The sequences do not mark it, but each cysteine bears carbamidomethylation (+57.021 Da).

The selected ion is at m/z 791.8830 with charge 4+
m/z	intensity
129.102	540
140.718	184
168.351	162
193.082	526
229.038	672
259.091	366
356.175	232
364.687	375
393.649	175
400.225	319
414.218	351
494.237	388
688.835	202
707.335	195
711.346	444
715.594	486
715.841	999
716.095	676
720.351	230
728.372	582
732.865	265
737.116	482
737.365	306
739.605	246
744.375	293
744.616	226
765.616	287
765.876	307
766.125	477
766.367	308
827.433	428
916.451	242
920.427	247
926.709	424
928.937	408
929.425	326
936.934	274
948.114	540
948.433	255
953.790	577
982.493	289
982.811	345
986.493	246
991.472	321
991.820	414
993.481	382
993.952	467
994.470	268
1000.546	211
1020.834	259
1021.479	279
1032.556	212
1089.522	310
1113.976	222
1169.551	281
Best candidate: KDRVNDVCTNGQDLIKKNNHHEENISS
Confidence: tentative
Alternatives: nothing close
Measured neutral mass: 3163.503 Da
Annotated peaks: b6 (728.372) | b24(3+) (953.790) | y2 (193.082) | b6-17 (711.346) | b7 (827.433) | b8(2+) (494.237) | b6(2+) (364.687) | b7(2+) (414.218) | b25(3+) (991.472) | b3 (400.225) | y19(2+) (1089.522) | y20(2+) (1169.551) | b6-17(2+) (356.175)

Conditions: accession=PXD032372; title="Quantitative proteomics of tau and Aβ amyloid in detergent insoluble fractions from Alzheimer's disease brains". The sample was obtained from Homo sapiens. Conditions of this sample: material: frontal cortex; clinical group: Alzheimer's disease. The sample was digested using Lys-N. Tandem mass spectra were obtained on Orbitrap Eclipse by means of HCD fragmentation.